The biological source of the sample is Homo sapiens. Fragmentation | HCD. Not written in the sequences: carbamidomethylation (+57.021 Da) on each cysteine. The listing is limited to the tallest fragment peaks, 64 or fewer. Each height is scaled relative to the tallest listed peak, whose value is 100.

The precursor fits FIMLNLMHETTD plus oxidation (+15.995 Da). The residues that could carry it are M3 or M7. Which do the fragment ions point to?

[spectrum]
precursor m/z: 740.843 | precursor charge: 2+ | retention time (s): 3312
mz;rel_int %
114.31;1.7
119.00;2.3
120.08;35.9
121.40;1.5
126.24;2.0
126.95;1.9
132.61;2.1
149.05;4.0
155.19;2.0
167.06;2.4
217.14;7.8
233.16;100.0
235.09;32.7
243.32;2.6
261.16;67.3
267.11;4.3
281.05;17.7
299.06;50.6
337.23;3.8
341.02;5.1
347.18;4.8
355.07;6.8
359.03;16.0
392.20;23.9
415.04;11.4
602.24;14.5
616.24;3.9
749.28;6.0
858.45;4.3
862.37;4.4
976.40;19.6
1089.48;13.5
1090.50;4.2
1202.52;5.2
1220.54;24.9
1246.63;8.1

M7 accounts for b3+ at 392.20, y8+ at 976.40 and y9+ at 1089.48, which M3 cannot do. The site is M7: FIMLNLM[+15.9949]HETTD.

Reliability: confident
Ion assignments: 120.08 immonium F, 233.16 a2+, 235.09 y2+, 261.16 b2+, 267.11 int(HE), 392.20 b3+, 602.24 y5+, 749.28 y6+, 862.37 y7+, 976.40 y8+, 1089.48 y9+, 1202.52 y10-H2O+, 1220.54 y10+